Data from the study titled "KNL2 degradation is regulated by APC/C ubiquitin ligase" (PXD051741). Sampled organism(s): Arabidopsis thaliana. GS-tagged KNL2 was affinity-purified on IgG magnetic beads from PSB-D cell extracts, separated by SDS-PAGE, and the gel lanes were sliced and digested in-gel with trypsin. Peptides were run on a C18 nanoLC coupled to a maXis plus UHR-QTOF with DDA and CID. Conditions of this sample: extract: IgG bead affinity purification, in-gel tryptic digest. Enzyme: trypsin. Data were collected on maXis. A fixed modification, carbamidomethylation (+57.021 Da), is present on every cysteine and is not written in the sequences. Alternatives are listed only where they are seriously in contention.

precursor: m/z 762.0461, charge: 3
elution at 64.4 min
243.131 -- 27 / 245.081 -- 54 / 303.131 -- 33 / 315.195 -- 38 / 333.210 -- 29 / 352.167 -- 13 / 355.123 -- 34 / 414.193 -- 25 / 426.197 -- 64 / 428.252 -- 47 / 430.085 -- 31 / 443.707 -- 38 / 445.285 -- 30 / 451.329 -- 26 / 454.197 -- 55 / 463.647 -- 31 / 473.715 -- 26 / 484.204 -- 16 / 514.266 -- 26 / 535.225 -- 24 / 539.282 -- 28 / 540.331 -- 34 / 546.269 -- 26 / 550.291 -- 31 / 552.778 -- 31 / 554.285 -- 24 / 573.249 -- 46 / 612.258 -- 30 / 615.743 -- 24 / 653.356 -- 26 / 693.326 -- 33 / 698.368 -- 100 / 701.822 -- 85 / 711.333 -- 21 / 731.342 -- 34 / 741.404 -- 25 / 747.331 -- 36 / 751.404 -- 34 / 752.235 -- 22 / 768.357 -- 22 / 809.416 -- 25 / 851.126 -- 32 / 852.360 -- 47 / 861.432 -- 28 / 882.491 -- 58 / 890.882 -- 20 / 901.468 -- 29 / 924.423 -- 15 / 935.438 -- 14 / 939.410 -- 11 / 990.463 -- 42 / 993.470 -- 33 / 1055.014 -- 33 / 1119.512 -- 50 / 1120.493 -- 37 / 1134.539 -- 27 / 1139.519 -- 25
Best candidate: EGEGVLLLAPWEEYFMSSVK [0.90]
Modified residues: none; Formula: C106H158N22O32S; Calculated monoisotopic mass: 2283.1133 Da; Precursor error: +1.4 ppm; Share of listed intensity explained: 28%; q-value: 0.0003; Precursor neutral mass: 2283.116 Da; Residues the ladder does not order: E1-L7, L8-A9, P10-W11, Y14-S17, S18-K20
Labelled peaks: 698.368 b7 | 701.822 y11^2+ | 882.491 b9 | 454.197 b5-18 | 1119.512 y9 | 852.360 int. PWEEYF | 990.463 y8 | 355.123 b4-18 | 333.210 y3 | 861.432 y7